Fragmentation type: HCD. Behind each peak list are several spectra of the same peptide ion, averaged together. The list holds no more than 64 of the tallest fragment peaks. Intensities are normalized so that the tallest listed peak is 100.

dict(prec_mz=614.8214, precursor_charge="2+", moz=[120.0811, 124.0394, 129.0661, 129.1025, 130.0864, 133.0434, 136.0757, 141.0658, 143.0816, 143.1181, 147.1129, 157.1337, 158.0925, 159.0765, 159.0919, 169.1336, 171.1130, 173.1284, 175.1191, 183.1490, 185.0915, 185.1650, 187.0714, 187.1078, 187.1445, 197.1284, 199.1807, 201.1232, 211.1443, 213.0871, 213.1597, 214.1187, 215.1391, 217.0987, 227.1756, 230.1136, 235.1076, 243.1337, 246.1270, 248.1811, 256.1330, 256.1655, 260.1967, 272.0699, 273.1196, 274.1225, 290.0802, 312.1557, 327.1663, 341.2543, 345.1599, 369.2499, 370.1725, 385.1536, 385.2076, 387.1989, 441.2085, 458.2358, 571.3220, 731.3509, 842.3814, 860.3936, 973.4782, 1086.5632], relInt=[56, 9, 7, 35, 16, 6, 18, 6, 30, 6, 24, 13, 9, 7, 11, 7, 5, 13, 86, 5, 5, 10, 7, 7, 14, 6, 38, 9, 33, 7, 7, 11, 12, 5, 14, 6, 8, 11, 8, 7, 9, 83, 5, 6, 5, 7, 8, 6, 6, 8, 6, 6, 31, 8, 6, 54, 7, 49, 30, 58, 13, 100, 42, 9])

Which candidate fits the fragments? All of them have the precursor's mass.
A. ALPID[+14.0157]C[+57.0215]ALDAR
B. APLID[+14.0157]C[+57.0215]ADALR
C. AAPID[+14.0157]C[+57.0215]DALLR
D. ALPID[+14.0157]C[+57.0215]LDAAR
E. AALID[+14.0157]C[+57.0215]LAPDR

The answer is E, AALID[+14.0157]C[+57.0215]LAPDR. The b and y ion matches total 1 for A, 1 for B, 3 for C, 1 for D and 11 for E.

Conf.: 0.99
Annotated peaks: 175.12 y1, 387.20 y3, 458.24 y4, 571.32 y5, 731.35 y6, 860.39 y7, 973.48 y8, 1086.56 y9, 143.08 b2, 256.17 b3, 369.25 b4, 158.09 y1-NH3, 273.12 y2-NH3, 370.17 y3-NH3, 441.21 y4-NH3, 842.38 y7-H2O, 341.25 a4, 185.09 internal PD-CO, 199.18 internal LI-CO, 213.09 internal PD, 215.14 internal ID[+14.0157]-CO, 227.18 internal LI, 243.13 internal ID[+14.0157], 246.13 internal C[+57.0215]L-CO, 274.12 internal C[+57.0215]L, 290.08 internal D[+14.0157]C[+57.0215], 345.16 internal C[+57.0215]LA, 133.04 Imm-C(cam)